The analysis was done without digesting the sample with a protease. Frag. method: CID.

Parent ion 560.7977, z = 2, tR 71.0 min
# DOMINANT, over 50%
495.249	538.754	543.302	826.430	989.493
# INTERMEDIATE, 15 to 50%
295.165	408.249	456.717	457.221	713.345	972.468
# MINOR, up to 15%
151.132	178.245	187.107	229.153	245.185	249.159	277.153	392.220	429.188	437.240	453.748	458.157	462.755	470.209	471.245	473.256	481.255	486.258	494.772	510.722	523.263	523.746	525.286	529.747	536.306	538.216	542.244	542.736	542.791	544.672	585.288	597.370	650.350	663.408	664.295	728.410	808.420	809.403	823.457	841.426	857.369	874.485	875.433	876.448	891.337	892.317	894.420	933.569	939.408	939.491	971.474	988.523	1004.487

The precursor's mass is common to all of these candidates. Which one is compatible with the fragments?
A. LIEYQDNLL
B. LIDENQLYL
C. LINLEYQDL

B
Series b and y, matched ions: 3 for A, 10 for B and 2 for C.

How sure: secure, 99%
Peak identities: y2-18 277.153 | y2 295.165 | y3 408.249 | b4 471.245 | y4 536.306 | b5 585.288 | y5 650.350 | b6 713.345 | b7-18 808.420 | b7-17 809.403 | b7 826.430 | y7 894.420 | b8-18 971.474 | b8-17 972.468 | b8 989.493